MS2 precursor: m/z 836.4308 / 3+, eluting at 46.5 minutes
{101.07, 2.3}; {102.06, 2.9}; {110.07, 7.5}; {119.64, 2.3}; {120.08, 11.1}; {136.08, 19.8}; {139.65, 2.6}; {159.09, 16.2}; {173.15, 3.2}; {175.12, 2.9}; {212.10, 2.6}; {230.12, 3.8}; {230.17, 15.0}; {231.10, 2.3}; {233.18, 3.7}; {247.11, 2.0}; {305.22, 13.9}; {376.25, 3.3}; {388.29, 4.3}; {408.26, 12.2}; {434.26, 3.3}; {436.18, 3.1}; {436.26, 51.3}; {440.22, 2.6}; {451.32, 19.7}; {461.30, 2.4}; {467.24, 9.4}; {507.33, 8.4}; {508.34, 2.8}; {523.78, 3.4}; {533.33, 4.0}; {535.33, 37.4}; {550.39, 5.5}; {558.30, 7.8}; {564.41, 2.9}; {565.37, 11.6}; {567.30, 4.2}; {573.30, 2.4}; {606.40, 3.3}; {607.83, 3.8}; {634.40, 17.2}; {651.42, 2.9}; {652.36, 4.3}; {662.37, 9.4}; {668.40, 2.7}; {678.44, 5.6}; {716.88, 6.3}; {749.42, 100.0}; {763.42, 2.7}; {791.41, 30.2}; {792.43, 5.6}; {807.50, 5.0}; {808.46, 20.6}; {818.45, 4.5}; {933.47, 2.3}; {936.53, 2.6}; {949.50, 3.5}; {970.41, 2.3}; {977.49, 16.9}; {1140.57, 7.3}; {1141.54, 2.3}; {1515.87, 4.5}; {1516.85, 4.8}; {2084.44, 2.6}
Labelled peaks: y1 at 451.32 | y2 at 565.37 | y3 at 678.44 | y4 at 807.50 | y5 at 936.53 | b1 at 434.26 | b2 at 533.33 | b3 at 662.37 | b4 at 791.41 | b5 at 977.49 | b6 at 1140.57 | a4 at 763.42 | a5 at 949.50 | imm. Q at 101.07 | imm. E at 102.06 | imm. Y at 136.08 | imm. W at 159.09 | cleaved tag at 305.22
ID: [+304.2071]-EVEEWYTTQTEELNK[+304.2071]
Probability correct: 90%
Modifications: a TMTpro tag on the N-terminus and a TMTpro tag on K15 | Molecular formula: C99[13C]14H173N21[15N]4O38 | Monoisotopic mass: 2506.2724 Da | Mass error: -0.7 ppm | Bonds covered: 11 of 14 | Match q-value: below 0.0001 | Source protein: Keratin, type I cuticular Ha3-I (Krt33a, Q8K0Y2) | Location: 242-256 | Species: Mus musculus | Neutral mass: 2506.271 Da | Stretches of unproven order: T7-T10

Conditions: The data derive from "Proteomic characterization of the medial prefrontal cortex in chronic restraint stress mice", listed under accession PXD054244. The sample was prepared from Mus musculus. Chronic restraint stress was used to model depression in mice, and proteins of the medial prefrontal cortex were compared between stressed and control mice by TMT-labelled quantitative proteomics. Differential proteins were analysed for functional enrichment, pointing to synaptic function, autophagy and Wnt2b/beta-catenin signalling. Sample conditions: material: medial prefrontal cortex. Proteins were digested with trypsin. Tandem mass spectra were obtained on Orbitrap Fusion Lumos.